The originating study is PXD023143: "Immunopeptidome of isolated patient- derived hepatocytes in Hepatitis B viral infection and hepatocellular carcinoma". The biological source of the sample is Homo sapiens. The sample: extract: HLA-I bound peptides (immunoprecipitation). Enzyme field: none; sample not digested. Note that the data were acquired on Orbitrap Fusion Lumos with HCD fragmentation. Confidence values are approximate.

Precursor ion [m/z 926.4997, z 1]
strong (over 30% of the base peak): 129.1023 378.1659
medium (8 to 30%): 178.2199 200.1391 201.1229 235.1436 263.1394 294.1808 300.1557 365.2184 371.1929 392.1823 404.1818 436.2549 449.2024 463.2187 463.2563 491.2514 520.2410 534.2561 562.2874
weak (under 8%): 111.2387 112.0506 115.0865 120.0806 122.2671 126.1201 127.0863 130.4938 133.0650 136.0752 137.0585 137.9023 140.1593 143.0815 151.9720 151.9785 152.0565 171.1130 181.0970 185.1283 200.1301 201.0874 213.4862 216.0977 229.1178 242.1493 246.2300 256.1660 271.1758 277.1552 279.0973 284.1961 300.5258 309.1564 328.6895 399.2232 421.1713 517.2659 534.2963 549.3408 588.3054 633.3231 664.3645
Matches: {"VYDIAAKF": "98%"}
Calculated monoisotopic mass: 925.4909 Da | Precursor mass error: +1.6 ppm | Cleavages seen: 5 of 7 | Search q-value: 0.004 | Source protein: Alkyldihydroxyacetonephosphate synthase, peroxisomal (AGPS, O00116) | Residues: 484-491 | Species: Homo sapiens | Measured neutral mass: 925.492 Da
Marked peaks:
- 120.0806: imm(F)
- 136.0752: imm(Y)
- 235.1436: a2
- 256.1660: internal IAA
- 263.1394: b2
- 271.1758: internal AAK
- 294.1808: y2
- 300.1557: internal DIA
- 365.2184: y3
- 371.1929: internal DIAA
- 378.1659: b3
- 392.1823: internal YDI
- 436.2549: y4
- 463.2187: internal YDIA
- 463.2563: a4
- 491.2514: b4
- 534.2963: a5
- 549.3408: y5
- 562.2874: b5
- 633.3231: b6
- 664.3645: y6